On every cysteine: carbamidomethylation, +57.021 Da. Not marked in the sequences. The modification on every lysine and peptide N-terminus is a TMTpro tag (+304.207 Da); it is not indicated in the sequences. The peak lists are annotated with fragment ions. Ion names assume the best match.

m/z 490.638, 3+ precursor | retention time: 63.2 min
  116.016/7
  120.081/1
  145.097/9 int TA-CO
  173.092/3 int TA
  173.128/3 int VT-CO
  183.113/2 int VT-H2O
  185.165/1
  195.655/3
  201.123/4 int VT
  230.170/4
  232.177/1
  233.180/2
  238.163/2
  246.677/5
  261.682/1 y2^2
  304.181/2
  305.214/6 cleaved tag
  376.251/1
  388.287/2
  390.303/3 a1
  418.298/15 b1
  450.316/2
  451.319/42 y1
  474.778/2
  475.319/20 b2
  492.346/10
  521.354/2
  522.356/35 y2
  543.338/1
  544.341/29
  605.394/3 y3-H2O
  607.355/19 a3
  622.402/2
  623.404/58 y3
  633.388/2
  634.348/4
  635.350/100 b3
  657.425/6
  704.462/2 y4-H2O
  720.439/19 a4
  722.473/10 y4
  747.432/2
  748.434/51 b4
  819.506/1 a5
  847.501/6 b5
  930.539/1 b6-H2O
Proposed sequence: IGCIVTAK 99%
Modified residues: only the fixed ones | Elemental formula: C53[13C]14H118N12[15N]4O17S | Monoisotopic mass: 1468.8933 Da | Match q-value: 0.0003 | Taxon: Rattus norvegicus | Neutral mass: 1468.892 Da | Order taken from the database: none

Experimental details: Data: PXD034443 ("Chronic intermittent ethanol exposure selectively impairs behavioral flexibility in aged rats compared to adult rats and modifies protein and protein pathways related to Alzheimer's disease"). The sample was prepared from Rattus norvegicus. Recorded for this sample: material: hippocampus; time: young adult (8 weeks old at start); tmt mix: ethanol gavage and water gavage rats; fraction: 18. The peptides come from proteins digested with trypsin. Acquired on Q Exactive HF.